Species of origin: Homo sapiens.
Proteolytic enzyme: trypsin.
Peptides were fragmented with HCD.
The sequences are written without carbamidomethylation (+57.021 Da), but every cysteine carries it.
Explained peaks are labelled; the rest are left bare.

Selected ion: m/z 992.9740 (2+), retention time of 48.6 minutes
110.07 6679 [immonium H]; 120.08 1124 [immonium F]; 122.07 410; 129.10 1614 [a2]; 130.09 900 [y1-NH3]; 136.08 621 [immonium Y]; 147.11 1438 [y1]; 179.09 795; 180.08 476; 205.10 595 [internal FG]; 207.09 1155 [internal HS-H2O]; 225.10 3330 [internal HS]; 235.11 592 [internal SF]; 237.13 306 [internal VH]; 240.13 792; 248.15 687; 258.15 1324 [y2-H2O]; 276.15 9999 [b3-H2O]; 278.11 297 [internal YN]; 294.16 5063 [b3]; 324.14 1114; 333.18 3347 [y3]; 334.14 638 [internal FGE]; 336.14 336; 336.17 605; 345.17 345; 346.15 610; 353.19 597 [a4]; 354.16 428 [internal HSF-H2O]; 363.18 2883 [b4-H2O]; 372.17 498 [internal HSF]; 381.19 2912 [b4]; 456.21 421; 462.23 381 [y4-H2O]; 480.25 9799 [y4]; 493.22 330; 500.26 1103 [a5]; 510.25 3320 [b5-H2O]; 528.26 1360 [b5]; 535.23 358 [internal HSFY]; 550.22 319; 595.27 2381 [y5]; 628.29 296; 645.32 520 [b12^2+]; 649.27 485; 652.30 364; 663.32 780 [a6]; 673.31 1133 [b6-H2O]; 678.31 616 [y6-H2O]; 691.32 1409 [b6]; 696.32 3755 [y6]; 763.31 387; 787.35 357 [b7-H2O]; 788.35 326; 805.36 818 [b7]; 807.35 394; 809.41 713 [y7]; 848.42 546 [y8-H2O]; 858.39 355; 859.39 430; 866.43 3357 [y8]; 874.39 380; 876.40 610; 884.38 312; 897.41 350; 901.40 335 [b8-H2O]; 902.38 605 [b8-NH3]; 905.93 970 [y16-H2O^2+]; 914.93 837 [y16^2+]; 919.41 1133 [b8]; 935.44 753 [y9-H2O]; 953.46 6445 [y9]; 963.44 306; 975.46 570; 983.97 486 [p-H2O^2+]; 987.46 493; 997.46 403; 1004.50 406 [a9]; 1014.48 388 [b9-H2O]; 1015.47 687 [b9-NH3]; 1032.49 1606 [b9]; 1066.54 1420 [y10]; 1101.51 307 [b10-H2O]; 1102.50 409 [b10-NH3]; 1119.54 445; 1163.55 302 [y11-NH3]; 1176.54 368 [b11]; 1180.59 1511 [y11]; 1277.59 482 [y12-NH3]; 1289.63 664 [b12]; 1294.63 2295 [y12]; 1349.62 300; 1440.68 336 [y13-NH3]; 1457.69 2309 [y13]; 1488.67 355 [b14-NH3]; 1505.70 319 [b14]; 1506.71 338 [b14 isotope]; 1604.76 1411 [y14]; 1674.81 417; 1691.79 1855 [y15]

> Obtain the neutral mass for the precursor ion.
A neutral mass of 1983.933 Da follows from (m/z − 1.00728) × 2.

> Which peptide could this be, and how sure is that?
GVHSFYNNISGLTDFGEK
P(correct): 99%

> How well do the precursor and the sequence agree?
We calculate m/z 992.9736, so the error is +0.4 ppm.

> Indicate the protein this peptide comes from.
Dipeptidase 2 (DPEP2, Q9H4A9), residues 228 to 245.

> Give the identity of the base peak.
That peak, m/z 276.15, is b3-H2O: the first 3 residues (GVH), charge 1+ after loss of water.

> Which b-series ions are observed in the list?
b3, b4, b5, b6, b7, b8, b9, b11, b12 and b14.